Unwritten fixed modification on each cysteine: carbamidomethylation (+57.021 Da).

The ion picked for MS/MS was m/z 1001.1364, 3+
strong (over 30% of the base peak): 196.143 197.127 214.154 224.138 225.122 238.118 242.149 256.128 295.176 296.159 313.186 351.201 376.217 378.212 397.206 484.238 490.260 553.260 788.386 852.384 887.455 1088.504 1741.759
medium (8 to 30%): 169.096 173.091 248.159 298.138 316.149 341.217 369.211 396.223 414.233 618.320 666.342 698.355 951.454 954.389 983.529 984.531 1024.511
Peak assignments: 248.159: y_2+ +TK, 376.217: y_4+ +GA, 490.260: y_5+ +N, 618.320: y_7+ +GA, 852.384: y_9+ +SM[+15.9949], 951.454: y_10+ +V, 1088.504: y_11+ +H, 242.149: b_2+ +QL, 313.186: b_3+ +A, 414.233: b_4+ +T, 788.386: y_9-CH4SO+, 887.455: y_10-CH4SO+, 1024.511: y_11-CH4SO+, 1741.759: y_18-CH4SO+, 224.138: b_2-H2O+, 225.122: b_2-NH3+, 295.176: b_3-H2O+, 296.159: b_3-NH3+, 396.223: b_4-H2O+, 397.206: b_4-NH3+, 214.154: a_2+, 169.096: int(PA), 173.091: int(AT), 238.118: int(PAS-H2O), 256.128: int(PAS), 298.138: int(SID-H2O), 316.149: int(SID), 369.211: int(PASI), 484.238: int(PASID)
Ranked matches:
* QLATPASIDSIVSSNGQEDHVSM[+15.9949]GANGATK, fairly confident, 90%
Molecular formula: C122H201N37O49S; Calculated mass: 3000.4095 Da; Matched intensity: 75%; Bond coverage: 10 of 29; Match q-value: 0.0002; Organism: Flavobacterium johnsoniae; Observed mass: 3000.387 Da; Residues the ladder does not order: Q1-L2, P5-D19, S22-M23, G24-A25, G27-A28, T29-K30

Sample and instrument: The sample under study is from Flavobacterium johnsoniae UW101. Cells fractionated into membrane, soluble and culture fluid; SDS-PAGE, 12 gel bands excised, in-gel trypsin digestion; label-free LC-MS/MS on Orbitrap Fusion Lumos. The protease used was trypsin. Mass spectrometer: Orbitrap Fusion Lumos.